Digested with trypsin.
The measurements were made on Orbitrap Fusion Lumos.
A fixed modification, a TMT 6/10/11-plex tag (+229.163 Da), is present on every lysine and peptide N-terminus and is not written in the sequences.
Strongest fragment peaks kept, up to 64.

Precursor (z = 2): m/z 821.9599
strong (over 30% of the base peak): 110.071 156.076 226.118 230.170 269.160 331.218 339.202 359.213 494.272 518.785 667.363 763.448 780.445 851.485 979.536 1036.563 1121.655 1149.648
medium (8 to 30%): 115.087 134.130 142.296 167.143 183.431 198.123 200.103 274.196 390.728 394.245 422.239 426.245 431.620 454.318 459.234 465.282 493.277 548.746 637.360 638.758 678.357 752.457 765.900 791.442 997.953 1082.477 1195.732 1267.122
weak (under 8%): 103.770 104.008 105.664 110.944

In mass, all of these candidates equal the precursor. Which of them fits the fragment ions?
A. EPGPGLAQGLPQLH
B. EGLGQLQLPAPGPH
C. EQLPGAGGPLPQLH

The peptide is EPGPGLAQGLPQLH (A). Matched b and y fragment ions: 10 for A, 2 for B and 6 for C.

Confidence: 99%
Fragment assignments:
mz,ion
110.071,H immonium
156.076,y1
198.123,internal PQ-CO
200.103,internal AQ
226.118,internal PQ
230.170,whole tag
269.160,y2
331.218,a1
339.202,internal LPQ
359.213,b1
422.239,internal PGPGL
493.277,internal PGPGLA
494.272,y4
667.363,b5
780.445,b6
851.485,b7
979.536,b8
1036.563,b9
1121.655,a10
1149.648,b10